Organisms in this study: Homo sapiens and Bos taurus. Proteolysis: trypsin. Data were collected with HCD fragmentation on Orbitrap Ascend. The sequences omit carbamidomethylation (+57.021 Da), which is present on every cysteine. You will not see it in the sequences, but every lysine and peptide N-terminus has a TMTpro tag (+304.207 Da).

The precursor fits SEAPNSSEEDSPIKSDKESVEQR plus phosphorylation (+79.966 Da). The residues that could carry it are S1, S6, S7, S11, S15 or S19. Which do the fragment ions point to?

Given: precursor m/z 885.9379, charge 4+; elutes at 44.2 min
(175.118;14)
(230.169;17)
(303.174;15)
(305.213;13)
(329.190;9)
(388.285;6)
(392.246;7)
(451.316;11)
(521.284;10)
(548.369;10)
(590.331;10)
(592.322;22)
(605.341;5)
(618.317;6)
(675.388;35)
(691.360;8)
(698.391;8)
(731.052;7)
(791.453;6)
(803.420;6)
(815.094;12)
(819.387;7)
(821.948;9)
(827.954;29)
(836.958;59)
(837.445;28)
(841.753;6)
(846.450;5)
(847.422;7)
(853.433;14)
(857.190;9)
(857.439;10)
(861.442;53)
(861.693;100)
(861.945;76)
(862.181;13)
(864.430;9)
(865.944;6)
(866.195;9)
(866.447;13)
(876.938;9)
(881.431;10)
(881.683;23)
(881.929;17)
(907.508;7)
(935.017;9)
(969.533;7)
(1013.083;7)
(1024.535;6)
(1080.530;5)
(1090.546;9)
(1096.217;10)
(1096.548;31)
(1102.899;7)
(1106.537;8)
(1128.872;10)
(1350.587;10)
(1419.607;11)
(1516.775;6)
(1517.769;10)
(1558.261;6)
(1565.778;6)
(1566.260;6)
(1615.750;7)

y(13) 3+ at 731.052 and b(10) at 1350.587 will fit S11 but will not fit S7. Looking at y(12) 3+ at 675.388, y(9) 2+ at 691.360 and y(10) 2+ at 907.508, the match is with S11, not with S15. When tested against y(13) 3+ at 731.052 and b(10) at 1350.587, the placement at S11 holds and the placement at S6 does not. The site is S11, that is, SEAPNSSEEDS[+79.9663]PIKSDKESVEQR.

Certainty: 90%
Assignments: 175.118 [y(1)]; 303.174 [y(2)]; 618.317 [y(5)]; 590.331 [y(7) 2+]; 691.360 [y(9) 2+]; 907.508 [y(10) 2+]; 605.341 [y(10) 3+]; 675.388 [y(12) 3+]; 731.052 [y(13) 3+]; 392.246 [b(1)]; 521.284 [b(2)]; 592.322 [b(3)]; 803.420 [b(5)]; 1350.587 [b(10)]; 1566.260 [y(22)-H2O 2+]; 1419.607 [b(11)-H3PO4]; 861.442 [p-H3PO4 4+]; 881.431 [p-H2O 4+]; 881.683 [p-NH3 4+]; 305.213 [intact tag]; 861.693 [p-H3PO4 4+ M+1]; 861.945 [p-H3PO4 4+ M+2]; 881.929 [p-NH3 4+ M+1]